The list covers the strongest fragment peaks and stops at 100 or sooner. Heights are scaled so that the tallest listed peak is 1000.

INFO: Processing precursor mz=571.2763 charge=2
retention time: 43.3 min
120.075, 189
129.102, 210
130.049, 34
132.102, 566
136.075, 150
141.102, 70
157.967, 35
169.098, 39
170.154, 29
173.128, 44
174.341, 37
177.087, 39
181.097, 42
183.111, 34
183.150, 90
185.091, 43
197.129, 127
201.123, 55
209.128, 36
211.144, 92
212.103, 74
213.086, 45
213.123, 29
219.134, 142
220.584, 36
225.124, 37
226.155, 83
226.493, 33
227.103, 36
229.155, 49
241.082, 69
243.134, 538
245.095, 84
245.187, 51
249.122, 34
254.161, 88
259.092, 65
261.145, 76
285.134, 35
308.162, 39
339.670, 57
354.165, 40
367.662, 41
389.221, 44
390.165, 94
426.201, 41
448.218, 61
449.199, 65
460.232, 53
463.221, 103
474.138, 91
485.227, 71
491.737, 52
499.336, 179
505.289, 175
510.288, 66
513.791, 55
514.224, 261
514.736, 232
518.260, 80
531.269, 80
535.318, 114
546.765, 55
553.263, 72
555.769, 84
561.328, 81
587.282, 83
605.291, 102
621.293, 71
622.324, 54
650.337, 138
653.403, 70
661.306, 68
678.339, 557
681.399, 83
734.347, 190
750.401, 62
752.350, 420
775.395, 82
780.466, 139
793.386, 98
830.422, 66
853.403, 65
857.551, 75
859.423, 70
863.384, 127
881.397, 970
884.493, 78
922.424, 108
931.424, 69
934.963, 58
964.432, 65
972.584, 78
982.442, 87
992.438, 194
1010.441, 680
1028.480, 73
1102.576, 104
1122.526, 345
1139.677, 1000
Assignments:
132.102: y_1
136.075: imm(Y)
209.128: b_2-17
226.155: b_2
243.134: y_2-18
261.145: y_2
389.221: b_3
390.165: PYE internal
518.260: b_4
587.282: b_5-18
605.291: b_5
734.347: b_6-18
752.350: b_6
853.403: a_7
863.384: b_7-18
881.397: b_7
992.438: b_8-18
1010.441: b_8
Candidate: KPYESFEEL [confident]
PTMs: none
Molecular formula: C53H76N10O18
Monoisotopic mass: 1140.5339 Da
Explained intensity: 36%
Protein match: Prostaglandin G/H synthase 2 (PTGS2, P35354)
Location: 459-467
Species: Homo sapiens
Measured neutral mass: 1140.538 Da
Residues whose order the peaks leave open: K1-P2
Probable co-eluting peptide: NPRYFPM[Oxidation]SL, charge 2, m/z 570.78; its peaks: b_2 212.103, y_2 219.134, y_4 463.221, b_4 531.269, b_5 678.339, b_7 922.424

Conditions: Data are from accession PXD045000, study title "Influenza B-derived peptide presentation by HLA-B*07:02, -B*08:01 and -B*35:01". The specimen is from Homo sapiens. The sample: strain: C1R.B*07:02; material: B-lymphoblastoid cells; genotype: transfected with HLA-B*07:02; treatment: uninfected; extract: HLA class I peptides immunopurified with W6/32 antibody; fraction: pool 8. Enzyme: none (no digestion step). Mass spectrometer used: Q Exactive.